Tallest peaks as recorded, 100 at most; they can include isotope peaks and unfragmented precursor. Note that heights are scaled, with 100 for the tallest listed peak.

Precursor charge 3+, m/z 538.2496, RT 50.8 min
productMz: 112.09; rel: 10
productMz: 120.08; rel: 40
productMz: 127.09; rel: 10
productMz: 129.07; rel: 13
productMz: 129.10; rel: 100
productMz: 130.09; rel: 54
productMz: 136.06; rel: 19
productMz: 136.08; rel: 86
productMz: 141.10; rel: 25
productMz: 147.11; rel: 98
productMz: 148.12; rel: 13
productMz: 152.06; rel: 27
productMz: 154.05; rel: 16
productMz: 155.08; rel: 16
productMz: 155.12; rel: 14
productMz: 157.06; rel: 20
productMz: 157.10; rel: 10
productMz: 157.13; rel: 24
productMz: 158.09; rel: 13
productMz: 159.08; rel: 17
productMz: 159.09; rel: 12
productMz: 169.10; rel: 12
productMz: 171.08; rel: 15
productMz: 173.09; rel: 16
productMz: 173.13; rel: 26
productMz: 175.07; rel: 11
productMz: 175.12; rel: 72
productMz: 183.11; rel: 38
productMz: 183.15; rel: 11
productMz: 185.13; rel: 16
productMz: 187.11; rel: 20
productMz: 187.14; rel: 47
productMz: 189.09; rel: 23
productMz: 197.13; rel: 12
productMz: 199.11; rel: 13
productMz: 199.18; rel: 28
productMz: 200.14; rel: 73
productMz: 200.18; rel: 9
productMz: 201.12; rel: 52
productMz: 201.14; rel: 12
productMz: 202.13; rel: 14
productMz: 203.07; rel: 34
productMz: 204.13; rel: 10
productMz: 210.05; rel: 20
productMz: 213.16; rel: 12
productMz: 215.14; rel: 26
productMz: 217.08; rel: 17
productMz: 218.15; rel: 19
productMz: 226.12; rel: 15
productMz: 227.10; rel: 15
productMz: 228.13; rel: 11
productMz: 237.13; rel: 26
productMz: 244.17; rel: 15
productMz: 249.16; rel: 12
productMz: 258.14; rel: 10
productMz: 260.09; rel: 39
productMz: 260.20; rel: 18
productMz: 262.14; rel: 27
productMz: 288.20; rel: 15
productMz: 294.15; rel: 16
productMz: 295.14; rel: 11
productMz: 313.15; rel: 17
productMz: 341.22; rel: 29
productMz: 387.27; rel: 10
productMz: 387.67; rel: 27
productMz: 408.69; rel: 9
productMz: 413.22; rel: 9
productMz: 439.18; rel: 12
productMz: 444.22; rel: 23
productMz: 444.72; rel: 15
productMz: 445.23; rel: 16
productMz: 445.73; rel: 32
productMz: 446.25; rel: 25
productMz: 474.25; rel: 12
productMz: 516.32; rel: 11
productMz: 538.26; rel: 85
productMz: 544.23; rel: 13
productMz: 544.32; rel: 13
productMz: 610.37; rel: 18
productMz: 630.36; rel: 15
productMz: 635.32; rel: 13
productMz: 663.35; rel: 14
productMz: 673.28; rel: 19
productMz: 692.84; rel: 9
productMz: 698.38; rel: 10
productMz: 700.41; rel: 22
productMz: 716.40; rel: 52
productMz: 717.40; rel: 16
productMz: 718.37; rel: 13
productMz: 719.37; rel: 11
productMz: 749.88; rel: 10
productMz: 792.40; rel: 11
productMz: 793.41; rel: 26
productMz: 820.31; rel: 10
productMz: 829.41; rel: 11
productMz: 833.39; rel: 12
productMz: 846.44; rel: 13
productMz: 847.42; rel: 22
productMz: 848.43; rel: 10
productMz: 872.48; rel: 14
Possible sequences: {"REEEEM[Oxidation]YNEVLR": "highly likely, 90%"}
Mods: oxidation on M6; Theoretical neutral mass: 1611.7199 Da; Intensity explained: 13%; Bond coverage: 8 of 11; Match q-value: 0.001; Protein: FERM domain-containing protein (tln-1, G5EGK1); Protein positions: 828-839; Taxon: Caenorhabditis elegans
Explained peaks:
112.09: Imm-R-NH3
136.08: Imm-Y
158.09: y1-NH3
175.12: y1
288.20: y2
387.27: y3
516.32: y4
544.23: b4
630.36: y5
673.28: b5
793.41: y6
820.31: b6

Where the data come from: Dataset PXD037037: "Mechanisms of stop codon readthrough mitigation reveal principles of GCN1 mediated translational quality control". Species listed for the study: Caenorhabditis elegans and Homo sapiens. Protease: trypsin. MS/MS on Q Exactive HF, fragmentation by HCD.